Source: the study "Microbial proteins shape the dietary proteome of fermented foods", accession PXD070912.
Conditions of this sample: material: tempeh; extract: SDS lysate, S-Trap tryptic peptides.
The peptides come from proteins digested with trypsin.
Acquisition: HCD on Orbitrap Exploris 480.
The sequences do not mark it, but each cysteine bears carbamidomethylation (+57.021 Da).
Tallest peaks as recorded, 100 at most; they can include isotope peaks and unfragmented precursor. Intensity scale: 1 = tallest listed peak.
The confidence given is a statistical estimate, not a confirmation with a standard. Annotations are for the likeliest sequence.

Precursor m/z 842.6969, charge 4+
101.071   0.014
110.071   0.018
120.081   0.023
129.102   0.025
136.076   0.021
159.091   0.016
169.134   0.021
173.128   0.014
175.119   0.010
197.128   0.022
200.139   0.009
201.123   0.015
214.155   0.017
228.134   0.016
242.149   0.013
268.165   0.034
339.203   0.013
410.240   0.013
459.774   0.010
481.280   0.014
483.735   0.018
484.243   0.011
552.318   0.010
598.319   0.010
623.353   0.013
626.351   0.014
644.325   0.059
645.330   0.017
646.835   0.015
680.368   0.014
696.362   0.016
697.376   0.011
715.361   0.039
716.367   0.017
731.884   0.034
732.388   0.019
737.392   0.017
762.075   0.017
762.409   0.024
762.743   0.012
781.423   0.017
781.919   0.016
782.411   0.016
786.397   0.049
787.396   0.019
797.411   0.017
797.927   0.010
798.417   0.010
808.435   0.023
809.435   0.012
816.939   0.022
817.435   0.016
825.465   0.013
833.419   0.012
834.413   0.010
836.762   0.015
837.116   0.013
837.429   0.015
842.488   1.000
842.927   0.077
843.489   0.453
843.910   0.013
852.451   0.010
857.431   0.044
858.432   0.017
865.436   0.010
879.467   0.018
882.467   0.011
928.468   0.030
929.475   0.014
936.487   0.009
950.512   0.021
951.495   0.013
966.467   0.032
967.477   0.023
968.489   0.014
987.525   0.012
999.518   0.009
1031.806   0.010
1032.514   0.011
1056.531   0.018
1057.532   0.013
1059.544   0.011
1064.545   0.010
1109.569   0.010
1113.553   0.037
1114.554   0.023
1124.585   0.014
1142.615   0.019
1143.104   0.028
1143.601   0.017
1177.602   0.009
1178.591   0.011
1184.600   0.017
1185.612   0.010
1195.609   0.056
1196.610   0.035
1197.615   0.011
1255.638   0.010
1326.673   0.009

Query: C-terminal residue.
Lysine, symbol K.

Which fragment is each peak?
644.33 y6
715.36 y7
786.40 y8
857.43 y9
928.47 y10
999.52 y11
1056.53 y12
1113.55 y13
1184.60 y14
1255.64 y15
1326.67 y16
797.41 y19^2
228.13 b2
626.35 b6
697.38 b7
882.47 b9
1124.59 b13
1195.61 b14
129.10 y1-H2O
1142.62 y28-NH3^2
680.37 b7-NH3
865.44 b9-NH3
936.49 b10-NH3
1177.60 b14-H2O
1178.59 b14-NH3
200.14 a2
242.15 int(AVA)
268.17 int(APV)
339.20 int(APVA)
410.24 int(PVAAA)
481.28 int(PVAAAA)
645.33 y6 iso1
716.37 y7 iso1
787.40 y8 iso1
858.43 y9 iso1
929.48 y10 iso1
1057.53 y12 iso1
1114.55 y13 iso1
1185.61 y14 iso1
1196.61 b14 iso1
1197.62 b14 iso2

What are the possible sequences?
#1 NLGDLIANAAGGGAPVAVAAAPVAAAAGGAAAAAPAAEEK: confident, 99%

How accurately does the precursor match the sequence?
m/z calculated: 842.6956. Resulting error: +1.6 ppm.

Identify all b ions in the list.
b2, b6, b7, b9, b13 and b14.